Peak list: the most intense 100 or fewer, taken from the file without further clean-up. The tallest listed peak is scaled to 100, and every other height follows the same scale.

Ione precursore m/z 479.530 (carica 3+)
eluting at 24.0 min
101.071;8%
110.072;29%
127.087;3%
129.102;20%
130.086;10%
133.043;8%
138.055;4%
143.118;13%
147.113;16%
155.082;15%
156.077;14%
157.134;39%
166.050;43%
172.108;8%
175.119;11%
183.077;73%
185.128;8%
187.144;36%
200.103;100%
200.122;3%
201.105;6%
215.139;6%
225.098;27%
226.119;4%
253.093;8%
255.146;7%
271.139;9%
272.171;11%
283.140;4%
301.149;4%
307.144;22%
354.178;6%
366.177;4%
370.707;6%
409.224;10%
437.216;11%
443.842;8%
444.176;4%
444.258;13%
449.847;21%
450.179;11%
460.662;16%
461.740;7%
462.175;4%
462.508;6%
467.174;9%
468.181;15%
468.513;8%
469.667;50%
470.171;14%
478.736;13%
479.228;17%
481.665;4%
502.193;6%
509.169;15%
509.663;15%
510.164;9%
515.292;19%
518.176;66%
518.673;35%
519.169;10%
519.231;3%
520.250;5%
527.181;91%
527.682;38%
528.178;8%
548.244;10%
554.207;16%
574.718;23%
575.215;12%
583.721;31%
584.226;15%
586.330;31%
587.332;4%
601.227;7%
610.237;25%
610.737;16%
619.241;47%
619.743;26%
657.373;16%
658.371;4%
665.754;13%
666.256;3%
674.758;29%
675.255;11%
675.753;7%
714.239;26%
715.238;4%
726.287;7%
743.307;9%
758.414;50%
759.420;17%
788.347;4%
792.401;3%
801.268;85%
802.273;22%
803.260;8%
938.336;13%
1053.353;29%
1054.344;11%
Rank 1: AQALDHSC[+57.0215]SC[+57.0215]C[+57.0215]K (confidence 99%)
Modifications: carbamidomethylation on C8, carbamidomethylation on C10 and carbamidomethylation on C11
Monoisotopic mass: 1435.5643 Da
Share of listed intensity explained: 65%
Source protein: Mucin-2 (MUC2, Q02817)
Location: 5222-5233
Taxon: Homo sapiens
Residues whose order the peaks leave open: A1-Q2
Matched peaks: 200.103 = b2 | 527.181 = y8^2 | 801.268 = y6 | 183.077 = b2-NH3 | 518.176 = y8-H2O^2 | 469.667 = y7^2 | 619.241 = y10^2 | 157.134 = internal AL-CO | 527.682 = y8^2+i | 518.673 = y8-H2O^2+i | 583.721 = y9^2 | 674.758 = y11-NH3^2 | 1053.353 = y8 | 110.072 = imm. H | 225.098 = internal HS | 619.743 = y10^2+i | 714.239 = y5 | 610.237 = y10-H2O^2 | 574.718 = y9-H2O^2 | 802.273 = y6+i | 307.144 = y2 | 129.102 = y1-H2O | 610.737 = y10-H2O^2+i | 460.662 = y7-H2O^2 | 147.113 = y1 | 554.207 = y4 | 584.226 = y9^2+i | 470.171 = y7^2+i | 938.336 = y7 | 575.215 = y9-H2O^2+i | 437.216 = internal ALDH | 675.255 = y11-NH3^2+i | 130.086 = y1-NH3 | 271.139 = b3 | 467.174 = y3 | 253.093 = internal DH | 133.043 = imm. C(cam) | 185.128 = internal AL | 172.108 = a2 | 101.071 = imm. Q | 675.753 = y11-NH3^2+2i | 201.105 = b2+i | 366.177 = internal LDH | 715.238 = y5+i

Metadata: Sample organism: Homo sapiens. Recorded for this sample: material: colorectal tissue, microdissected cells (FFPE); clinical group: normal mucosa. Proteins were digested with trypsin. The fragments were produced by HCD.